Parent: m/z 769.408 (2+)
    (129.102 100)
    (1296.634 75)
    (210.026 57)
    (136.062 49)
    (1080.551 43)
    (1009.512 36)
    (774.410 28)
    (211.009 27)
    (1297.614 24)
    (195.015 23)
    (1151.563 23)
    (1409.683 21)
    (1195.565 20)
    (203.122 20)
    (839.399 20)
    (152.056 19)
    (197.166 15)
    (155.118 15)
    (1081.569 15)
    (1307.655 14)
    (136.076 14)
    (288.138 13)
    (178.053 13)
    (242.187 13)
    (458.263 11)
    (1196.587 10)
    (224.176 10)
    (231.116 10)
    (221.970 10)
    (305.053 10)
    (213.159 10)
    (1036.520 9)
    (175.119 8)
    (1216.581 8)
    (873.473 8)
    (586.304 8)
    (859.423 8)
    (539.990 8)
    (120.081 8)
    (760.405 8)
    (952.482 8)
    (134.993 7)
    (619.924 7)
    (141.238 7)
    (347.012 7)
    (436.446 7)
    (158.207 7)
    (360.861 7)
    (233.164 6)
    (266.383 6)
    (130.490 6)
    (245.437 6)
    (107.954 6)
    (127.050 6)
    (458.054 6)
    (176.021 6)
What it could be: {"KITDAGIEQMYIR": "99%"}
Elemental formula: C67H112N18O21S
Theoretical neutral mass: 1536.7970 Da
Bonds covered: 8 of 12
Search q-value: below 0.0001
Neutral mass: 1536.801 Da
Order not shown by the fragments: E8-I12
Explained peaks: y1+ (175.119), y6+ (839.399), y7+ (952.482), y8+ (1009.512), y9+ (1080.551), y10+ (1195.565), y11+ (1296.634), y12+ (1409.683), b2+ (242.187), b4+ (458.263), b2-H2O+ (224.176), precursor-H2O++ (760.405), immonium Y (136.076)
Likely also present: VMGVDYVANITEAR (2+), giving b2+ (231.116), b3+ (288.138), y7+ (774.410), y8+ (873.473), y10+ (1151.563), y12+ (1307.655)

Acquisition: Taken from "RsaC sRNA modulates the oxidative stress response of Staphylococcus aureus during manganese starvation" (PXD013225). Taxonomy: Staphylococcus aureus. The sample: material: cytoplasmic proteins; method: label-free nanoLC-MS/MS. Proteins were digested with trypsin.